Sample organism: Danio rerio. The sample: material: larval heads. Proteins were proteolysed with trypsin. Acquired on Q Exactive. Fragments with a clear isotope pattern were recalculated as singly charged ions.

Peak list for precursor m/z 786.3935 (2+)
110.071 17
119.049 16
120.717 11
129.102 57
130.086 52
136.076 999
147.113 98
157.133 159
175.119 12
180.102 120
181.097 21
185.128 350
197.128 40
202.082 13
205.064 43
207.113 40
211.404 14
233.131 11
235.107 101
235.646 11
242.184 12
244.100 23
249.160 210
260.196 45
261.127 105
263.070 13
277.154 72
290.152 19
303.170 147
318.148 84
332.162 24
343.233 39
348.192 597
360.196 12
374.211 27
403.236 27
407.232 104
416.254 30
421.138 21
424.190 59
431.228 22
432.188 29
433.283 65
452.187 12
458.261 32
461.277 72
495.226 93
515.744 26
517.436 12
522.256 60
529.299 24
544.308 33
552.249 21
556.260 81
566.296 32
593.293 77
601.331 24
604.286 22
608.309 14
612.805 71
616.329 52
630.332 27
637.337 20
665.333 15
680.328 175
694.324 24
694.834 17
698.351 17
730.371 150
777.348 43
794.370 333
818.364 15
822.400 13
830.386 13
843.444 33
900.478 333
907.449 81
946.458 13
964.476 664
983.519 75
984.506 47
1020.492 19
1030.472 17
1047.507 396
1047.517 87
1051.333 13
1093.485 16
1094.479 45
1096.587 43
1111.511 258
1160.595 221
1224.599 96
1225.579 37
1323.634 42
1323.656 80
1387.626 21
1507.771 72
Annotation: imm Y at 136.076 | y9+ at 964.476 | b3+ at 348.192 | b2+ at 185.128 | y7+ at 794.370 | y9-CH4SO+ at 900.478 | y10+ at 1111.511 | y11-CH4SO+ at 1160.595 | internal-YL-CO at 249.160 | y6+ at 680.328 | a2+ at 157.133 | y7-CH4SO+ at 730.371 | internal-LM(+15.99) at 261.127 | y3+ at 407.232 | internal-AY at 235.107 | y1+ at 147.113 | y11+ at 1224.599 | internal-AYLM(+15.99) at 495.226 | y10-CH4SO+ at 1047.517 | internal-LM(+15.99)G at 318.148 | y10++ at 556.260 | y8+ at 907.449 | y12-CH4SO+ at 1323.656 | y5+ at 593.293 | internal-YL at 277.154 | b4+ at 461.277 | y11++ at 612.805 | a4+ at 433.283 | y4+ at 522.256 | internal-YLM(+15.99) at 424.190 | y1-H2O+ at 129.102 | y1-NH3+ at 130.086 | y6-CH4SO+ at 616.329 | y10-NH3+ at 1094.479 | y2+ at 260.196 | y7-NH3+ at 777.348 | internal-M(+15.99)G at 205.064 | internal-AY-CO at 207.113 | y3-CH4SO+ at 343.233 | y4-CH4SO+ at 458.261 | internal-M(+15.99)GLN at 432.188 | y12++ at 694.324 | b6-CH4SO+ at 601.331 | y5-CH4SO+ at 529.299 | y11-NH3++ at 604.286 | internal-SADM(+15.99) at 421.138 | a6+ at 637.337 | b6+ at 665.333 | b5+ at 608.309 | internal-DM(+15.99) at 263.070 | y9-H2O+ at 946.458 | internal-NS at 202.082 | internal-LM(+15.99)-CO at 233.131
Putative peptide: IAYLM(+15.99)GLNSADM(+15.99)LK [almost certain, 99%]
Mods: oxidation on M5 and oxidation on M12 | Elemental formula: C68H114N16O22S2 | Calculated monoisotopic mass: 1570.7735 Da | Error: -0.7 ppm | Matched intensity: 80% | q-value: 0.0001 | Residues whose order the peaks leave open: I1-A2